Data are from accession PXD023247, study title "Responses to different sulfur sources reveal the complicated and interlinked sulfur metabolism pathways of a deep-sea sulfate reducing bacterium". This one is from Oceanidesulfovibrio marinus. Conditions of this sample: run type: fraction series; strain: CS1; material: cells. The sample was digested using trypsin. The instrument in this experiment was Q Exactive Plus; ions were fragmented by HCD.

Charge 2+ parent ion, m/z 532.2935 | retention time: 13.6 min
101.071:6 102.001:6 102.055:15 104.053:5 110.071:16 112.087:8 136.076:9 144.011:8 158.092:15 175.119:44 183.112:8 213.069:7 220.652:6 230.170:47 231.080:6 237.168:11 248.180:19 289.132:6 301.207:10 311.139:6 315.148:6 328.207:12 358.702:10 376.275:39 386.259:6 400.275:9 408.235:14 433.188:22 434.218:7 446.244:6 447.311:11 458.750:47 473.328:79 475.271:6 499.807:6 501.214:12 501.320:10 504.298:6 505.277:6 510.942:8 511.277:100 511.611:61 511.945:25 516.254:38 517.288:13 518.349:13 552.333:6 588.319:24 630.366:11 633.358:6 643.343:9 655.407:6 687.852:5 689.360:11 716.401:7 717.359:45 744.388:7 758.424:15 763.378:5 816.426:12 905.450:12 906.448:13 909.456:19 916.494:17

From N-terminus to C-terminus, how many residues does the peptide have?
Its length is 7 residues.

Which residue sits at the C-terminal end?
Arginine, i.e. R.

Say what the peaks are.
175.12	y1
434.22	y3
763.38	y6
301.21	b1
400.28	b2
501.32	b3
630.37	b4
758.42	b5
158.09	y1-NH3
289.13	y2-NH3
473.33	a3
101.07	imm Q
102.06	imm E
104.05	imm M
112.09	imm R-NH3
230.17	tag ion

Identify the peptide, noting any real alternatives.
[TMT6plex]-AVTEQMR (very high)

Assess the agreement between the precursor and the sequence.
A theoretical m/z of 532.2920 puts the error at +2.8 ppm.

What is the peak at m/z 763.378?
m/z 763.378, ion y6, the last 6 residues (VTEQMR), charge 1+.

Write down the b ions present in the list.
b1, b2, b3, b4 and b5.

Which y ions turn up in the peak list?
y1, y3 and y6.